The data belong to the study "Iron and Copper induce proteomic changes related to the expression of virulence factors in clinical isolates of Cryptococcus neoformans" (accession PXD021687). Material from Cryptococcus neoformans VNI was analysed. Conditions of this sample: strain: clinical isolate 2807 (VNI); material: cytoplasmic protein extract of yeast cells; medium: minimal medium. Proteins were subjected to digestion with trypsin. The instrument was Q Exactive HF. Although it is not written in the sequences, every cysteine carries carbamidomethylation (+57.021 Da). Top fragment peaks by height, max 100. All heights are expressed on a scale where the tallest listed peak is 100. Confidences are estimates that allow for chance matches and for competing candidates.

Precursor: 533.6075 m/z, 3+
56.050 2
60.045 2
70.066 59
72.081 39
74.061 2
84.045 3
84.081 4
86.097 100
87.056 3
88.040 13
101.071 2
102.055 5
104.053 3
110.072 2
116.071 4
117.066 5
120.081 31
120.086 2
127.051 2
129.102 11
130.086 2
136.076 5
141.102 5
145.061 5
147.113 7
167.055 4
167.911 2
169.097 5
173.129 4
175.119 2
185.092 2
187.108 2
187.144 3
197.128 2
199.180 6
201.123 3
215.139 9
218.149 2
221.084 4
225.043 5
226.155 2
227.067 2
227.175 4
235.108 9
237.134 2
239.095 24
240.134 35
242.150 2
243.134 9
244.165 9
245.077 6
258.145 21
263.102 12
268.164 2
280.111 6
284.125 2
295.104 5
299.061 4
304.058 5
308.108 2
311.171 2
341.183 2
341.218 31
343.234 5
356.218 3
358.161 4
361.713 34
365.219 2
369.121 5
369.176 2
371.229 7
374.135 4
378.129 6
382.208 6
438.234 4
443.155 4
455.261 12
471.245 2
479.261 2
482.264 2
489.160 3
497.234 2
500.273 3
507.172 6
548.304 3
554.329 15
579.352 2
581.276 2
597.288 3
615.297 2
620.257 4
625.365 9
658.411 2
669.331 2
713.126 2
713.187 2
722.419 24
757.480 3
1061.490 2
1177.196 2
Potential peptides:
  GSLLEDFDPAVNPPK, probability 99%
Molecular formula: C72H111N17O24
Monoisotopic mass: 1597.7988 Da
Precursor mass error: +1.2 ppm
Explained intensity: 81%
Backbone bonds with an ion: 12 of 14
Protein: Calnexin (CNE1, J9VLH0)
Location: 228-242
Order not fixed by the main ion series: G1-S2, F7-D8
Peak identities: 147.11 = y1, 74.06 = y1 2+, 244.17 = y2, 341.22 = y3, 455.26 = y4, 554.33 = y5, 625.37 = y6, 722.42 = y7, 361.71 = y7 2+, 145.06 = b2, 258.15 = b3, 371.23 = b4, 500.27 = b5, 615.30 = b6, 129.10 = y1-H2O, 130.09 = y1-NH3, 226.16 = y2-H2O, 438.23 = y4-NH3, 127.05 = b2-H2O, 240.13 = b3-H2O, 482.26 = b5-H2O, 597.29 = b6-H2O, 117.07 = a2, 343.23 = a4, 141.10 = internal PA-CO, 169.10 = internal PA, 173.13 = internal SL-CO, 199.18 = internal LL-CO, 201.12 = internal SL, 215.14 = internal LE-CO, 227.07 = internal ED-H2O, 227.18 = internal LL, 235.11 = internal DF-CO, 243.13 = internal LE, 245.08 = internal ED, 263.10 = internal DF, 268.16 = internal PAV, 284.13 = internal DPA, 311.17 = internal VNP, 356.22 = internal LLE, 358.16 = internal LED, 378.13 = internal DFD, 382.21 = internal PAVN, 471.25 = internal LLED, 479.26 = internal PAVNP, 507.17 = internal EDFD, 60.05 = immonium S, 70.07 = immonium P, 72.08 = immonium V, 84.05 = immonium E-H2O, 84.08 = immonium K-NH3, 86.10 = immonium L/I, 87.06 = immonium N, 88.04 = immonium D, 102.06 = immonium E, 120.08 = immonium F